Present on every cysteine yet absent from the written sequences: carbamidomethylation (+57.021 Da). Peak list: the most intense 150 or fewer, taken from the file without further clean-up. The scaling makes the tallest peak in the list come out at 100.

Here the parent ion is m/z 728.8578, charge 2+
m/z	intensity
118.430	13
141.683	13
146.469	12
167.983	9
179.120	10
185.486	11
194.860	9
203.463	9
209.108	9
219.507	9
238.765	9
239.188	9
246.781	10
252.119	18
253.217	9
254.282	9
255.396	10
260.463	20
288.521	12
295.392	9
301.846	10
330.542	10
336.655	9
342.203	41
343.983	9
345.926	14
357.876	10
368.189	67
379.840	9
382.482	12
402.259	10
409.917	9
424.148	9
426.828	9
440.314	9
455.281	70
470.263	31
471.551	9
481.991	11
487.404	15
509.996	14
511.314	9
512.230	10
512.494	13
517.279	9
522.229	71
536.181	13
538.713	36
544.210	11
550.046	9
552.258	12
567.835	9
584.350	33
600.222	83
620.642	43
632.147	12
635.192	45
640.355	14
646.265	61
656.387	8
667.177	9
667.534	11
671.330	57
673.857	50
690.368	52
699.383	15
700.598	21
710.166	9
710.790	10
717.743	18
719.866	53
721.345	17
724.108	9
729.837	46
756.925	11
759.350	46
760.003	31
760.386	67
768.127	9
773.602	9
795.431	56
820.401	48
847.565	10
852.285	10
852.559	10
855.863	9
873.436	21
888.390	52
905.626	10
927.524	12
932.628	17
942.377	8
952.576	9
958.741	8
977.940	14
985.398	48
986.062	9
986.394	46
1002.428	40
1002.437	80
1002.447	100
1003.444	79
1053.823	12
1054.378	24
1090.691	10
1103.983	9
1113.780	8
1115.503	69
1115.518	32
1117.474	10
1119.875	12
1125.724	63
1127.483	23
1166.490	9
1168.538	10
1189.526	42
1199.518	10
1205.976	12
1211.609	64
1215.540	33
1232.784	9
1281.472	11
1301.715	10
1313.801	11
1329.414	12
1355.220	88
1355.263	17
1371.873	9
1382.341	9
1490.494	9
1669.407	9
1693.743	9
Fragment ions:
342.203: b3
455.281: b4
646.265: y4
719.866: precursor-18(2+)
759.350: y5
888.390: y6
985.398: y7-17
986.394: y7-17 13C
1002.428: y7
1115.518: y8
Sequence: VEILNELY[Phospho]QQK (almost certain)
Modified residues: phosphorylation on Y8; Monoisotopic mass: 1455.7011 Da; Share of listed intensity explained: 16%; Bond coverage: 5 of 10; Source protein: Transport and Golgi organization protein 1 homolog (MIA3, Q5JRA6); Protein's organism: Homo sapiens; Observed mass: 1455.701 Da; Order taken from the database: V1-I3, Y8-K11

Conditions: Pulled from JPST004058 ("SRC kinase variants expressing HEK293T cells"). This sample is of Homo sapiens origin. Conditions of this sample: strain: HEK293T; material: cell lysate; extract: TiO2 phosphopeptide enrichment. Proteins were cut into peptides with trypsin.